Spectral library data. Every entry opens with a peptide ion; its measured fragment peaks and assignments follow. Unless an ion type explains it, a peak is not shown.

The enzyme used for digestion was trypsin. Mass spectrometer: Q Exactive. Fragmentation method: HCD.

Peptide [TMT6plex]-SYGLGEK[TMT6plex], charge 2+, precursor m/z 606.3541
(136.076 6) <Y immonium> | (230.170 100) <tag ion>
(289.207 10) <a1> | (317.202 21) <b1>
(376.275 30) <y1> | (452.270 6) <a2>
(480.266 9) <b2> | (505.317 4) <y2>
(537.287 13) <b3> | (562.339 17) <y3>
(597.351 5) <precursor-H2O 2+> | (622.376 6) <a4>
(650.371 9) <b4> | (675.424 6) <y4>
(707.393 6) <b5> | (732.445 13) <y5>
(808.438 3) <a6> | (836.434 8) <b6>
(895.508 10) <y6>
ID confidence: 99%

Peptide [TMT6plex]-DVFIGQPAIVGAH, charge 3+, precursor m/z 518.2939
(101.071 22) <Q immonium> | (110.071 54) <H immonium>
(120.081 67) <F immonium> | (141.102 18) <PA-CO internal>
(156.077 84) <y1> | (157.097 4) <VG internal>
(157.133 3) <AI-CO internal> | (169.097 42) <PA internal>
(171.113 4) <IG internal> | (185.128 3) <AI internal>
(186.087 11) <GQ internal> | (226.118 3) <QP internal>
(227.113 9) <y2> | (230.170 38) <tag ion>
(266.125 3) <y3-H2O> | (282.181 13) <PAI internal>
(284.135 30) <y3> | (297.156 3) <QPA internal>
(332.693 17) <y7 2+> | (345.196 33) <b1>
(381.251 3) <PAIV internal> | (383.203 23) <y4>
(416.270 15) <a2> | (444.265 60) <b2>
(496.287 10) <y5> | (563.339 13) <a3>
(567.324 12) <y6> | (591.334 100) <b3>
(664.378 15) <y7> | (704.416 16) <b4>
(761.435 9) <b5>
ID confidence: 99%

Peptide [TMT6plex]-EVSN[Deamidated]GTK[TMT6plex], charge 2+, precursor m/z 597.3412
(230.171 100) <tag ion> | (331.218 19) <a1>
(359.213 49) <b1> | (376.276 21) <y1>
(430.288 10) <a2> | (458.282 23) <b2>
(477.324 5) <y2> | (516.335 3) <y3-H2O>
(517.319 2) <a3> | (534.346 92) <y3>
(545.315 15) <b3> | (588.338 12) <precursor-H2O 2+>
(642.333 3) <b4-H2O> | (649.373 16) <y4>
(660.342 68) <b4> | (717.364 3) <b5>
(736.405 19) <y5> | (818.412 3) <b6>
(835.478 18) <y6>
ID confidence: 99%